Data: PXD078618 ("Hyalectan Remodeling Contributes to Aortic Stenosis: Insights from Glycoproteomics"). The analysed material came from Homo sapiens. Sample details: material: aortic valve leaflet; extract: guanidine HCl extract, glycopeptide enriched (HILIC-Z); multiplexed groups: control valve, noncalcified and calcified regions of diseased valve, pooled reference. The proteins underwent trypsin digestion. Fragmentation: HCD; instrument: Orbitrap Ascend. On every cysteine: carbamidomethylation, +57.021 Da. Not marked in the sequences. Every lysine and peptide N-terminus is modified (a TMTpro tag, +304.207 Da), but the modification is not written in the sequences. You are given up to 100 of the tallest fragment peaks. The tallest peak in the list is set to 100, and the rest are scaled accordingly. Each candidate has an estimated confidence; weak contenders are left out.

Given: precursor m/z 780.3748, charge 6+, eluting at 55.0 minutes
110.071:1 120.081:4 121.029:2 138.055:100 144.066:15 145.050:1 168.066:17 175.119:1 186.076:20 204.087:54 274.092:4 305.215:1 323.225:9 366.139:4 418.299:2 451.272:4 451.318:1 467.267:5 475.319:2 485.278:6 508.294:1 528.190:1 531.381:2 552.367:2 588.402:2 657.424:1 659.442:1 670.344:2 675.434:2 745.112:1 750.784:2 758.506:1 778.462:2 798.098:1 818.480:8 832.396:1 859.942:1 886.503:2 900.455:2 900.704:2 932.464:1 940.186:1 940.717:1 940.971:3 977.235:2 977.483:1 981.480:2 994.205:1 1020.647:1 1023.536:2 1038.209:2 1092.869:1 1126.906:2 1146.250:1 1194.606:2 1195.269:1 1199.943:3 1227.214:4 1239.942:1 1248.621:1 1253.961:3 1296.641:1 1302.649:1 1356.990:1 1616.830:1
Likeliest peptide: LLQVVYLHSNNITK plus an N-glycan near 2426 Da; its composition is open, taking the precursor as the M+1 isotope peak, 90%
Assignments:
m/z 138.055: oxonium HexNAc fragment
m/z 204.087: oxonium HexNAc
m/z 186.076: oxonium HexNAc-H2O
m/z 168.066: oxonium HexNAc-2H2O
m/z 144.066: oxonium HexNAc fragment
m/z 818.480: Y1+++
m/z 1227.214: Y1++
m/z 366.139: oxonium HexHexNAc
m/z 418.299: b1+
m/z 531.381: b2+
m/z 750.784: Y0+++
m/z 552.367: y2+
m/z 940.186: Y3+++
m/z 994.205: Y4+++
m/z 110.071: immonium H
m/z 451.318: y1+
m/z 758.506: b4+
m/z 659.442: b3+
m/z 1020.647: b6+
m/z 305.215: whole tag
m/z 528.190: oxonium Hex2HexNAc